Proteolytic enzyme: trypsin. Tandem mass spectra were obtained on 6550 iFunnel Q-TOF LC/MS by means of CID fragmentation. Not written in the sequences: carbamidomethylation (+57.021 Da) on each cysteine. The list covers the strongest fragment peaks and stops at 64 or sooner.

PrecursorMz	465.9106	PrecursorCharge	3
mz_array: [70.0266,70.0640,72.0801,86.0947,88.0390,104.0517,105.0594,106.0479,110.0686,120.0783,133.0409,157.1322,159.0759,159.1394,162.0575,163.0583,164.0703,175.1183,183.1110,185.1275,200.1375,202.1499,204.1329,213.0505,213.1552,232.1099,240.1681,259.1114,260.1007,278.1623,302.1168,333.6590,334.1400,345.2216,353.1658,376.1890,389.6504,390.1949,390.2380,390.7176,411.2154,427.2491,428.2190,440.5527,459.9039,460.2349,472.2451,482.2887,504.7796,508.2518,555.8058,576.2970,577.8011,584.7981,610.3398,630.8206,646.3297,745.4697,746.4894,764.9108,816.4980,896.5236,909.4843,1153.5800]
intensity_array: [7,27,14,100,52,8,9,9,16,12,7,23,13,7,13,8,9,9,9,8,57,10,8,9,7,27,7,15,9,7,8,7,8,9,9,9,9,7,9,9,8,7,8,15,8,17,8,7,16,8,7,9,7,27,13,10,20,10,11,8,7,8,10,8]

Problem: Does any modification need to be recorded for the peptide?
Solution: No, none.

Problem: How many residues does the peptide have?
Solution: Number of residues: 12.

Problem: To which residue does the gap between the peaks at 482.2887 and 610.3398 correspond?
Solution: A gap of 128.0511 fits glutamine (Q), residue mass 128.0586.

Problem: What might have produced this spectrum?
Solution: NLCVELGQHGIR
ID confidence: 0.99

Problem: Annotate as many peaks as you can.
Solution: 72.0801: imm V, 86.0947: imm L/I, 110.0686: imm H, 133.0409: imm C(cam), 175.1183: y1, 200.1375: a2, 345.2216: y3, 459.9039: precursor-H2O+++, 460.2349: precursor-NH3+++, 482.2887: y4, 504.7796: y9++, 584.7981: y10++, 610.3398: y5, 909.4843: y8